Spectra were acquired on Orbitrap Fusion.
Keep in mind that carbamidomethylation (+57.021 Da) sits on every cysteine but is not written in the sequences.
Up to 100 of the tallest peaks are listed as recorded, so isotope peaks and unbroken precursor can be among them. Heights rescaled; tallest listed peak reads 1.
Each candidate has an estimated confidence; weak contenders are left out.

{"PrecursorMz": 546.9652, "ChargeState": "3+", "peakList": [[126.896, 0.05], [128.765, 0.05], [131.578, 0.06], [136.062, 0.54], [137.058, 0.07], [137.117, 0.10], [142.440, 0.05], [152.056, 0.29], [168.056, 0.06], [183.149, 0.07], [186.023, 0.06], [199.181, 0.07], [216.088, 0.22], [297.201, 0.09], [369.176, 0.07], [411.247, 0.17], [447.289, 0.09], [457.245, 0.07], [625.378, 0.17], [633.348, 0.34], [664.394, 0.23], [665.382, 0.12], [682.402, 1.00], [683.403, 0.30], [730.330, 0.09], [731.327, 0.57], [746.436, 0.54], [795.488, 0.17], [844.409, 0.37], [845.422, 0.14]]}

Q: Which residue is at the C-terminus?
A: K, lysine.

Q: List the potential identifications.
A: K[Label:13C(6)15N(2)]QS[Phospho]LGELIGTLNAAK[Label:13C(6)15N(2)]
Confidence: 99%
Runners-up: none

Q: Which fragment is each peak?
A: 297.201 y3, 411.247 y4, 625.378 y6, 682.402 y7, 795.488 y8, 731.327 b6, 844.409 b7, 137.117 y1-H2O, 664.394 y7-H2O, 665.382 y7-NH3, 633.348 b6-H3PO4, 746.436 b7-H3PO4, 683.403 y7+i, 845.422 b7+i